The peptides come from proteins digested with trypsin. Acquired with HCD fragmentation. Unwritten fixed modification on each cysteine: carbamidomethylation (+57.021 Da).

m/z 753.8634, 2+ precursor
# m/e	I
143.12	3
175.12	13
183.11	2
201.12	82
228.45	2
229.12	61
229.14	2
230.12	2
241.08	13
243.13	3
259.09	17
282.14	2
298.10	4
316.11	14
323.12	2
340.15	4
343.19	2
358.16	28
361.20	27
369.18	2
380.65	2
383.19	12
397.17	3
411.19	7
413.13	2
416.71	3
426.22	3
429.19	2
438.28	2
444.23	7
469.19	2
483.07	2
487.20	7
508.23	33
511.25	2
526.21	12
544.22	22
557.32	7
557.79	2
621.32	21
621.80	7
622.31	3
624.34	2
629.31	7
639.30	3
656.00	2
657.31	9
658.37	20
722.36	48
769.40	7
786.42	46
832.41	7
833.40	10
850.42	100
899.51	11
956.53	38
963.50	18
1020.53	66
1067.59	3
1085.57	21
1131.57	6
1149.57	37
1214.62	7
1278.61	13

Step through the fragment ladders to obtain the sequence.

Precursor m/z = 753.8634, charge = 2+, neutral mass = 1505.712 Da.

y fragments, read from the C-terminus, starting with one water and one proton (19.018):
y1 175.12: +156.10 = R
y2 361.20: +186.08 = W
y3 508.23: +147.03 = M(+15.99)
y4 621.32: +113.09 = L/I
y5 722.36: +101.04 = T
y6 850.42: +128.06 = Q
y7 963.50: +113.08 = L/I
y8 1020.53: +57.03 = G
y9 1149.57: +129.04 = E
y10 1278.61: +129.04 = E
Taking the last y ion from MH+ leaves 228.11 = maybe D + L/I, or E + V, or M + P; order not shown

b series, N-terminal residue first, counted from a proton (1.007):
b2 229.12: +228.11 = maybe D + L/I, or E + V, or M + P; order not shown
b3 358.16: +129.04 = E
b4 487.20: +129.04 = E
b5 544.22: +57.02 = G
b6 657.31: +113.09 = L/I

Sequence with mass gaps: <228.11>EEGLQTLM[Oxidation]WR. Each L may be isoleucine.

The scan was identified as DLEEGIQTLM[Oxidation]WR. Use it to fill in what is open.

228.11 Da is DL, whose residues add up to 228.111.
The peptide's calculated mass is 1505.718 Da.

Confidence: 99%
Labelled peaks: 175.12 [y1], 201.12 [a2], 229.12 [b2], 241.08 [int EE-H2O], 243.13 [int LE], 259.09 [int EE], 298.10 [int EEG-H2O], 316.11 [int EEG], 340.15 [b3-H2O], 343.19 [int IQT], 358.16 [b3], 361.20 [y2], 416.71 [y6-H2O^2], 429.19 [int LEEG], 444.23 [y3-CH4SO], 469.19 [b4-H2O], 487.20 [b4], 508.23 [y3], 526.21 [b5-H2O], 544.22 [b5], 557.32 [y4-CH4SO], 621.32 [y4], 629.31 [a6], 639.30 [b6-H2O], 657.31 [b6], 658.37 [y5-CH4SO], 722.36 [y5], 786.42 [y6-CH4SO], 832.41 [y6-H2O], 833.40 [y6-NH3], 850.42 [y6], 899.51 [y7-CH4SO], 956.53 [y8-CH4SO], 963.50 [y7], 1020.53 [y8], 1085.57 [y9-CH4SO], 1131.57 [y9-H2O], 1149.57 [y9], 1214.62 [y10-CH4SO], 1278.61 [y10]